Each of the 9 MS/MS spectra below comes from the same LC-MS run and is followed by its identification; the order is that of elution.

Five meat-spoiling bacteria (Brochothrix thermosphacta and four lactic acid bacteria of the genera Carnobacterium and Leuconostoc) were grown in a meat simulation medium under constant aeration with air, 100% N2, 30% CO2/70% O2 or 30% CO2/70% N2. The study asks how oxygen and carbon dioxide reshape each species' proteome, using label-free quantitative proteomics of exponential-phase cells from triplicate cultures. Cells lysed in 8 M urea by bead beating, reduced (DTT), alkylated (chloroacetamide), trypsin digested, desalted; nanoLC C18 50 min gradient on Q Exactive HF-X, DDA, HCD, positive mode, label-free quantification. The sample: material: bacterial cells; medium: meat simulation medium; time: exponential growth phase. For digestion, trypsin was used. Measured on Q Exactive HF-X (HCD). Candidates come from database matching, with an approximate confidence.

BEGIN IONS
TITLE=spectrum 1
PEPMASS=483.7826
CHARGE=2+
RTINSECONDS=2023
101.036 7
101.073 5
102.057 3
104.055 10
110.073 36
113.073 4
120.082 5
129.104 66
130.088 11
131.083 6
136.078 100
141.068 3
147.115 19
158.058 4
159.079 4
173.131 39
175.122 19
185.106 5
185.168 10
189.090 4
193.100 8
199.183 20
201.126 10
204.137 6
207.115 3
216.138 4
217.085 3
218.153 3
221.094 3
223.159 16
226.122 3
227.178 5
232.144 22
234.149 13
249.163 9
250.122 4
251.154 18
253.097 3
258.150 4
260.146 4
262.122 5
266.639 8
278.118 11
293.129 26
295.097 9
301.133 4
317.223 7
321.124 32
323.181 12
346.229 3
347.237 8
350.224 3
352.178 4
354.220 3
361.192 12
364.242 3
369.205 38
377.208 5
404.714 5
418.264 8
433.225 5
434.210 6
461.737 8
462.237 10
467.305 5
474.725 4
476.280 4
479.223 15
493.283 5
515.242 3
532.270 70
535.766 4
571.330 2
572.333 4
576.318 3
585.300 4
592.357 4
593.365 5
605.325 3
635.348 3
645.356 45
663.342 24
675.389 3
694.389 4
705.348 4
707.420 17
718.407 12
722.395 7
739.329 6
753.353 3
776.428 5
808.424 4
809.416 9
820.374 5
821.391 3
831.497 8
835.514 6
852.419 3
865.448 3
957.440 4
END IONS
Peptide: MKNFVISK (confidence 90%)
PTMs: none | Share of listed intensity explained: 16% | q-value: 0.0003 | Organism: Brochothrix thermosphacta | Observed mass: 965.551 Da
Assigned peaks: {"y1": 147.115, "y2": 234.149, "y3": 347.237, "y6": 707.420, "y7": 835.514, "y7^2": 418.264, "b2": 260.146, "y1-18": 129.104, "y1-17": 130.088, "y2-18": 216.138, "imm(M)": 104.055, "imm(F)": 120.082}

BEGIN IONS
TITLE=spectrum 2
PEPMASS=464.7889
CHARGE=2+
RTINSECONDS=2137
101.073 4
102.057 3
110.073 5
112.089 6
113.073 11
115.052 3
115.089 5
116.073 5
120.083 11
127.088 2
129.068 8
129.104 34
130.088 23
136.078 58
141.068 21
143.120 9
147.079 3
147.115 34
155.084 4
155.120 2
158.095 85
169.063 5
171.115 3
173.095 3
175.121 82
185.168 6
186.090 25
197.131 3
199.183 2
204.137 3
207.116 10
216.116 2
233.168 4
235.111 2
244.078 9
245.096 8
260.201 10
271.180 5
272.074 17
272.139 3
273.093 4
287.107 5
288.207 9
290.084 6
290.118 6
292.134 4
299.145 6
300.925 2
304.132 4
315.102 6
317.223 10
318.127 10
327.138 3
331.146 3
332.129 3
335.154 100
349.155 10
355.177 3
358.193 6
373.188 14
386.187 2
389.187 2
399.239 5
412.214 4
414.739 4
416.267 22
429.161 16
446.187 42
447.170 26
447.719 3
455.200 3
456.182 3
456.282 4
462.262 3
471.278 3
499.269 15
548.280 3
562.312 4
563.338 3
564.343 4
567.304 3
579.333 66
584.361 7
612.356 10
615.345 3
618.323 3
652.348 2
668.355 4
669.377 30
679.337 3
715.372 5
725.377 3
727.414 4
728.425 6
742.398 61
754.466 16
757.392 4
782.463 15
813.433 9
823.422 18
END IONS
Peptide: RDNLIGLK (confidence 90%)
PTMs: none | Share of listed intensity explained: 19% | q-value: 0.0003 | Organism: Brochothrix thermosphacta | Observed mass: 927.563 Da
Assigned peaks: {"y1": 147.115, "y2": 260.201, "y3": 317.223, "b2": 272.139, "b3": 386.187, "b4": 499.269, "b5": 612.356, "b6": 669.377, "b7": 782.463, "y1-18": 129.104, "y1-17": 130.088, "b6-17": 652.348, "a4": 471.278, "a5": 584.361, "a7": 754.466, "imm(R-17)": 112.089}

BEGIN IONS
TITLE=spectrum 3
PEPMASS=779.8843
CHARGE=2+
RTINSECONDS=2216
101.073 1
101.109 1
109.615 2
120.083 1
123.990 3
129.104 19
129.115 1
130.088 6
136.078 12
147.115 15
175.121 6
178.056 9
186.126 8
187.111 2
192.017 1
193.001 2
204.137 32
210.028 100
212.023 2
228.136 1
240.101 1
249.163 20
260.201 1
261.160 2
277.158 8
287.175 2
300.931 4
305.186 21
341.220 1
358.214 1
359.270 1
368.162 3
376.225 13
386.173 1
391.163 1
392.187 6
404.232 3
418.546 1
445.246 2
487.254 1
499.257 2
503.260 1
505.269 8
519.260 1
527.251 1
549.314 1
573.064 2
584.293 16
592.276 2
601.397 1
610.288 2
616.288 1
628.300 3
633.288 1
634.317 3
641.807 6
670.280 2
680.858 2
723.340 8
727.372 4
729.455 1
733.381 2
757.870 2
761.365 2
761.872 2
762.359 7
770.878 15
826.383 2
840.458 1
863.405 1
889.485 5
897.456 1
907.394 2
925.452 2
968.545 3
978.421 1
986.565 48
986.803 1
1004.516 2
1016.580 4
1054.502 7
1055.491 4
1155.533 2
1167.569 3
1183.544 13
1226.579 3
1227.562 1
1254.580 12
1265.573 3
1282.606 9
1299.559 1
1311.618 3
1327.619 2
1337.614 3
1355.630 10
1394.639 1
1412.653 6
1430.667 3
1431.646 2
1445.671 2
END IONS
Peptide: LYDYDRVEEATGK (confidence 99%)
PTMs: none | Share of listed intensity explained: 55% | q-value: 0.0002 | Organism: Brochothrix thermosphacta | Observed mass: 1557.754 Da
Assigned peaks: {"y1": 147.115, "y2": 204.137, "y3": 305.186, "y4": 376.225, "y5": 505.269, "y6": 634.317, "y7": 733.381, "y8": 889.485, "y8^2": 445.246, "y9": 1004.516, "y10": 1167.569, "y10^2": 584.293, "y11": 1282.606, "y11^2": 641.807, "y12": 1445.671, "y12^2": 723.340, "b2": 277.158, "b3": 392.187, "b5": 670.280, "b6": 826.383, "b7": 925.452, "b8": 1054.502, "b9": 1183.544, "b9^2": 592.276, "b10": 1254.580, "b11": 1355.630, "b12": 1412.653, "y1-18": 129.104, "y1-17": 130.088, "y2-18": 186.126, "y2-17": 187.111, "y3-18": 287.175, "y4-18": 358.214, "y5-18": 487.254, "y11-17": 1265.573, "y11-17^2": 633.288, "b11-18": 1337.614, "b12-18": 1394.639, "a2": 249.163, "a7": 897.456, "a10": 1226.579, "prec-18^2": 770.878, "imm(K)": 101.109, "imm(R)": 129.115, "imm(Y)": 136.078}

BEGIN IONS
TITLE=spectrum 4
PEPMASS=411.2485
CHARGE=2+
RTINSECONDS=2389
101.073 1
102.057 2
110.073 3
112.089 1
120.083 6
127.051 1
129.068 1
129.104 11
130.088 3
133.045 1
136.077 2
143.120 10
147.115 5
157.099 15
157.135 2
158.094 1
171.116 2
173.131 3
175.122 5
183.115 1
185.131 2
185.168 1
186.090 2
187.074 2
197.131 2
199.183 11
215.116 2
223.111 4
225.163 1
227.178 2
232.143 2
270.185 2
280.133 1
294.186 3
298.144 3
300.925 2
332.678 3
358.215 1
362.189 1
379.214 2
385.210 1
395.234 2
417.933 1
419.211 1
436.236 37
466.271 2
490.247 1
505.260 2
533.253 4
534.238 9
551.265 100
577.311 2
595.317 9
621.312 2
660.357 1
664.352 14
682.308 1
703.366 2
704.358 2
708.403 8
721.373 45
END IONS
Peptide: ILEATFK (confidence 90%)
PTMs: none | Share of listed intensity explained: 18% | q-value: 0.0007 | Observed mass: 820.482 Da
Assigned peaks: {"y1": 147.115, "y2": 294.186, "y3": 395.234, "y4": 466.271, "y5": 595.317, "y6": 708.403, "b2": 227.178, "y1-18": 129.104, "y1-17": 130.088, "y5-18": 577.311, "a2": 199.183, "imm(E)": 102.057, "imm(F)": 120.083}

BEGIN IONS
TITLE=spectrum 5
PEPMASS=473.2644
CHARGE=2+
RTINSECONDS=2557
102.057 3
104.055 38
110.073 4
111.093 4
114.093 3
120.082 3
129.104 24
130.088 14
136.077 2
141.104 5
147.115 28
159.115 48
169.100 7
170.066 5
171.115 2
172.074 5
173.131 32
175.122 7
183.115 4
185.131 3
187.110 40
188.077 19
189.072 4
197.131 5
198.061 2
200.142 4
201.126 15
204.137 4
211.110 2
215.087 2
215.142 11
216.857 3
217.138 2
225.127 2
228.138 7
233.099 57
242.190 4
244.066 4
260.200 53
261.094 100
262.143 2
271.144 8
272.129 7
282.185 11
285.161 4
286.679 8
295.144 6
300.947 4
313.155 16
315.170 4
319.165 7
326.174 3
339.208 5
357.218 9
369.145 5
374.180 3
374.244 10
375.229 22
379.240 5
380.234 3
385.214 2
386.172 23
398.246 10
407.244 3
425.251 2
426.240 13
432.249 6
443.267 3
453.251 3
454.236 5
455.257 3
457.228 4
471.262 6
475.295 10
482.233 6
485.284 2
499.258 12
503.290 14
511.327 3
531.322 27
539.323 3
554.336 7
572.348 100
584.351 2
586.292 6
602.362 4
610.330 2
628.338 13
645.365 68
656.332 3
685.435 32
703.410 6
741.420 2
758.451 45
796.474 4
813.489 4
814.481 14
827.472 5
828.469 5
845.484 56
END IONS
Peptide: MEIPTNLK (confidence 99%)
PTMs: none | Share of listed intensity explained: 44% | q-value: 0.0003 | Observed mass: 944.514 Da
Assigned peaks: {"y1": 147.115, "y2": 260.200, "y3": 374.244, "y4": 475.295, "y5": 572.348, "y5^2": 286.679, "y6": 685.435, "y7": 814.481, "b2": 261.094, "b3": 374.180, "y1-18": 129.104, "y1-17": 130.088, "y2-18": 242.190, "y3-17": 357.218, "y5-18": 554.336, "y7-18": 796.474, "a2": 233.099, "internal PTN-18": 295.144, "internal PTN": 313.155, "internal IPTN": 426.240, "imm(E)": 102.057, "imm(M)": 104.055}

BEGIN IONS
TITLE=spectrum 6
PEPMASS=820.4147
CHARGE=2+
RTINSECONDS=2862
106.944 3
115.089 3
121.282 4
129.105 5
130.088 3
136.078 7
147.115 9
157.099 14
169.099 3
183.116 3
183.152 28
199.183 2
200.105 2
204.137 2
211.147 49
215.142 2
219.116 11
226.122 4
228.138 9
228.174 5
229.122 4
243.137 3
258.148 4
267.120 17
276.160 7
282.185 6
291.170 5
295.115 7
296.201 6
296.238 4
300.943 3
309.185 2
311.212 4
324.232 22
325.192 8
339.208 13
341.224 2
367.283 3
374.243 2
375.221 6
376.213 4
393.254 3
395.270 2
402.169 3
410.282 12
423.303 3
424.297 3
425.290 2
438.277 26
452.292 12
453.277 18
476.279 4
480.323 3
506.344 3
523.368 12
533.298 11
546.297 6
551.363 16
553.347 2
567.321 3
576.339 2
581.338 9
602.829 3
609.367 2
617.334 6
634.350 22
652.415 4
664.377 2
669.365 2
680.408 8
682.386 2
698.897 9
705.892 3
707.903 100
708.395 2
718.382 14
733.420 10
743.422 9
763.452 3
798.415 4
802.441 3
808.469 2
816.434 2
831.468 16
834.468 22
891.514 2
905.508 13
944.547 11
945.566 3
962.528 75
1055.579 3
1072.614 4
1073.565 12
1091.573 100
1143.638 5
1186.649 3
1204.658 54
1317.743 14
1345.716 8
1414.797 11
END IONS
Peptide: YMSDAQIITAGDNLK (confidence 90%)
PTMs: none | Share of listed intensity explained: 11% | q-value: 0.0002 | Organism: Brochothrix thermosphacta | Observed mass: 1638.815 Da
Assigned peaks: {"y1": 147.115, "y3": 374.243, "y5": 546.297, "y6": 617.334, "y7": 718.382, "y8": 831.468, "y9": 944.547, "y10": 1072.614, "y13": 1345.716, "b2": 295.115, "y1-18": 129.105, "y1-17": 130.088, "y10-17": 1055.579, "a2": 267.120, "imm(Y)": 136.078}

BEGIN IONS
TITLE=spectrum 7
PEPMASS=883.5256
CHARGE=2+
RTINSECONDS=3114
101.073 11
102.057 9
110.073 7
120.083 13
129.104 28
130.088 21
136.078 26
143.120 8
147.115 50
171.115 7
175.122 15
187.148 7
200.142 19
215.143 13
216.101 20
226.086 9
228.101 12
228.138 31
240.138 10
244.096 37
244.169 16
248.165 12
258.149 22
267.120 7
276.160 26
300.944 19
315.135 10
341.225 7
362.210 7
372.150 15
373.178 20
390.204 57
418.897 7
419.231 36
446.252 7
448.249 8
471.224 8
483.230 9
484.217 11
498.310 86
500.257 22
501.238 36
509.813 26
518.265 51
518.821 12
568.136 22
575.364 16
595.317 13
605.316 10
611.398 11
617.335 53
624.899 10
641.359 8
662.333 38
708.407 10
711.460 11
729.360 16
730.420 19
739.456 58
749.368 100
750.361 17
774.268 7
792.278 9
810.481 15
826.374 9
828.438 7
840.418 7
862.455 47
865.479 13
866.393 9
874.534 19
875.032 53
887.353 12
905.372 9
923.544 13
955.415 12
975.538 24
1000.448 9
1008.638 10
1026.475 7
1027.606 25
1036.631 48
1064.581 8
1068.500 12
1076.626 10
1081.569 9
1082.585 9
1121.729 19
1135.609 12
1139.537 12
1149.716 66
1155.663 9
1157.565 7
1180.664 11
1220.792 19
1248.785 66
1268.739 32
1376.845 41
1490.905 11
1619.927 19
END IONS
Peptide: RLLDLGAPSIIVQNEK (confidence 99%)
PTMs: none | Share of listed intensity explained: 55% | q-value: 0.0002 | Organism: Brochothrix thermosphacta | Observed mass: 1765.037 Da
Assigned peaks: {"y1": 147.115, "y2": 276.160, "y3": 390.204, "y4": 518.265, "y5": 617.335, "y6": 730.420, "y11": 1155.663, "y12": 1268.739, "b4": 498.310, "b5": 611.398, "b7": 739.456, "b9": 923.544, "b10": 1036.631, "b10^2": 518.821, "b11": 1149.716, "b11^2": 575.364, "b12": 1248.785, "b12^2": 624.899, "b13": 1376.845, "b15": 1619.927, "y1-18": 129.104, "y1-17": 130.088, "y2-18": 258.149, "y3-17": 373.178, "y4-18": 500.257, "y4-17": 501.238, "b10-18^2": 509.813, "a7": 711.460, "a10": 1008.638, "a12": 1220.792, "internal LG-28": 143.120, "internal LG": 171.115, "internal VQ-28": 200.142, "internal NE-28": 216.101, "internal NE-18": 226.086, "internal VQ": 228.138, "internal NE": 244.096, "internal IVQ": 341.225, "internal VQNE": 471.224, "imm(Q)": 101.073, "imm(E)": 102.057}

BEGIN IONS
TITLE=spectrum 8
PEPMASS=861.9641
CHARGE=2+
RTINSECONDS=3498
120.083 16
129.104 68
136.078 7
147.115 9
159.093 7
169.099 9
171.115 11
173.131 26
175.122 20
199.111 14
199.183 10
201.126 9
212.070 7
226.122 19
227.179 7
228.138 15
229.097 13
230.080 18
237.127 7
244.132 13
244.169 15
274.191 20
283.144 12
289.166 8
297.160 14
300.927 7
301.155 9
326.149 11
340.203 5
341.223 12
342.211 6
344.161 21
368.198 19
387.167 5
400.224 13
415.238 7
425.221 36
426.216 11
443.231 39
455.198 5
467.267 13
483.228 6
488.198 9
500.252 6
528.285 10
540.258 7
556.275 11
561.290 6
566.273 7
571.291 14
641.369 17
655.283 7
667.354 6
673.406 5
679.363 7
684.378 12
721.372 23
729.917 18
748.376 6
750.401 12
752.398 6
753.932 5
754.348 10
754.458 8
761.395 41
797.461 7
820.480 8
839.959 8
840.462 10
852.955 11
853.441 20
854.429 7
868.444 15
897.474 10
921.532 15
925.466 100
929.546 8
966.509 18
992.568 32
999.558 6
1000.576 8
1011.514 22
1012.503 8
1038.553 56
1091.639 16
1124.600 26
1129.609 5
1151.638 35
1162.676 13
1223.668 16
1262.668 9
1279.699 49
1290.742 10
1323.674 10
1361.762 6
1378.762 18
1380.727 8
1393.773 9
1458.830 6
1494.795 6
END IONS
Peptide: NNTGLVLNFALNYGGR (confidence 99%)
PTMs: none | Share of listed intensity explained: 16% | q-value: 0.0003 | Observed mass: 1721.914 Da
Assigned peaks: {"y1": 175.122, "y3": 289.166, "y5": 566.273, "y6": 679.363, "y7": 750.401, "y8": 897.474, "y9": 1011.514, "y10": 1124.600, "y11": 1223.668, "y13": 1393.773, "b2": 229.097, "b4": 387.167, "b5": 500.252, "b2-17": 212.070, "b5-17": 483.228, "prec-18^2": 852.955, "prec-17^2": 853.441, "imm(F)": 120.083, "imm(Y)": 136.078}
Probably mixed in: YTPAGAAVATFTLAVNR [z=2] - y6 673.406, y7 820.480, y8 921.532, y9 992.568, y10 1091.639, y11 1162.676, y15 1458.830

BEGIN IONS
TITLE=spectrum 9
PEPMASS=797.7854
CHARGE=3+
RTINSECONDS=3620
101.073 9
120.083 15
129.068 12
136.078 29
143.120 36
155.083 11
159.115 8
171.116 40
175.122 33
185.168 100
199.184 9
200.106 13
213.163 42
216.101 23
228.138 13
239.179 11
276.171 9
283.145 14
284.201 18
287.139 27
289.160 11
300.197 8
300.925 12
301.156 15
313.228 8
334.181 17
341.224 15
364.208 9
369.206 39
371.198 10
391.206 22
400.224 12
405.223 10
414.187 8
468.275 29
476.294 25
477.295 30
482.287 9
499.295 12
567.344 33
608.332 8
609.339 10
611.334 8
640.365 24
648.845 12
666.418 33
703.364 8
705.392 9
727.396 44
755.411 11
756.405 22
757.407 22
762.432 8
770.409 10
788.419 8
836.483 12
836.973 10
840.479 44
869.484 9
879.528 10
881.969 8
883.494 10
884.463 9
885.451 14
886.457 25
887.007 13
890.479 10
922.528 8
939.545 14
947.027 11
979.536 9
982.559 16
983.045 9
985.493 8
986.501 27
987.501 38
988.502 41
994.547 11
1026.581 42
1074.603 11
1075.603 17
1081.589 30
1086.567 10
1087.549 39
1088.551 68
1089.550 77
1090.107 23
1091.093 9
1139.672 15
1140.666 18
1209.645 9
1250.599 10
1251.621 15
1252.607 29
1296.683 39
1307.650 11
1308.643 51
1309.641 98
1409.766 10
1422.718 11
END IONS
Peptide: VISQALQELISQSDNVVVVGHR (confidence 99%)
PTMs: none | Share of listed intensity explained: 29% | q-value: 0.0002 | Organism: Brochothrix thermosphacta | Observed mass: 2390.334 Da
Assigned peaks: {"y1": 175.122, "y3": 369.206, "y4": 468.275, "y5": 567.344, "y6": 666.418, "y8": 879.528, "y9": 994.547, "y10": 1081.589, "y11": 1209.645, "y12": 1296.683, "y12^2": 648.845, "y13": 1409.766, "y13^2": 705.392, "y16^2": 890.479, "y17^2": 947.027, "y20^2": 1090.107, "b2": 213.163, "b3": 300.197, "b5": 499.295, "b8": 869.484, "b9": 982.559, "y16-17^2": 881.969, "a2": 185.168, "internal SQA": 287.139, "internal LQE": 371.198, "internal ISQA": 400.224, "imm(Q)": 101.073}